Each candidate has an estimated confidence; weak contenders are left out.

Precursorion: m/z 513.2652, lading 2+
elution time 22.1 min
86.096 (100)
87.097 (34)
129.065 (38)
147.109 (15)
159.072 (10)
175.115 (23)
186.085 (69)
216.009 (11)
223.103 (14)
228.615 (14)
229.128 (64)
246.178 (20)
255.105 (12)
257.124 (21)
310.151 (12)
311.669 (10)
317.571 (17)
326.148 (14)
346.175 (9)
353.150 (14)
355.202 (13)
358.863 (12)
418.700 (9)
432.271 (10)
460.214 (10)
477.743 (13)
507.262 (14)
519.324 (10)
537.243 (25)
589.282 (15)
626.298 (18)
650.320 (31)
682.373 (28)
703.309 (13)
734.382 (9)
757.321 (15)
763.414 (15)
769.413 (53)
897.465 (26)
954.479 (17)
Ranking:
* AGGASYSSVVK (very strong)
Chemical formula: C44H72N12O16; Monoisotopic mass: 1024.5189 Da; Precursor mass error: -3.0 ppm; Intensity explained: 45%; Backbone bonds with an ion: 9 of 10; Protein: Uncharacterized protein (L484_017847, W9R0G1); Observed mass: 1024.516 Da
Explained peaks:
| m/z | ion |
|---|---|
| 147.109 | y1 +K |
| 246.178 | y2 +V |
| 432.271 | y4 +SV |
| 519.324 | y5 +S |
| 682.373 | y6 +Y |
| 769.413 | y7 +S |
| 897.465 | y9 +GA |
| 954.479 | y10 +G |
| 477.743 | y10^2 |
| 129.065 | b2 +AG |
| 186.085 | b3 +G |
| 257.124 | b4 +A |
| 326.148 | b5-18 |
| 229.128 | a4 |

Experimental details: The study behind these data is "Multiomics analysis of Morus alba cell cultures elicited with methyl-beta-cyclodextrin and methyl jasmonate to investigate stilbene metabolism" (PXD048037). Sample origin: Morus alba. Enzymatic digestion was performed using trypsin. Spectra from 6550 iFunnel Q-TOF LC/MS, fragmentation method CID.